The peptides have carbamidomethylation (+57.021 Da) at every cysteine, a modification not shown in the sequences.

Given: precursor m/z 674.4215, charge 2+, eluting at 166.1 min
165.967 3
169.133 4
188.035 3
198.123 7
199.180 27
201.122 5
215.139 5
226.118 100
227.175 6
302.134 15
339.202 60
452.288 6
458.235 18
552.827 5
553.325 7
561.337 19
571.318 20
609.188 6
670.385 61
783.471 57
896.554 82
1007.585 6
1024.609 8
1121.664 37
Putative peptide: LIPQLIVIRPAD (prob. 0.99)
PTMs: none | Theoretical neutral mass: 1346.8286 Da | Precursor error: -0.1 ppm | Intensity explained: 94% | Bond coverage: 8 of 11 | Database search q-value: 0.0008
Fragment ions: y3 302.134, y4 458.235, y5 571.318, y6 670.385, y7 783.471, y8 896.554, y9 1024.609, y10 1121.664, y10++ 561.337, b2 227.175, b4 452.288, y9-NH3 1007.585, y10-NH3++ 552.827, a2 199.180, PQ-CO internal 198.123, PQ internal 226.118, IPQ internal 339.202

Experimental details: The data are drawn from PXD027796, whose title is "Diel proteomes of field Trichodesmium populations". Sample conditions: organism: Trichodesmium; material: colonies of mixed morphology; setting: open ocean surface, subtropical Atlantic; extract: SDS protein extract, tryptic digest. Peptides were generated by digestion with trypsin. Mass spectrometer: Q Exactive HF.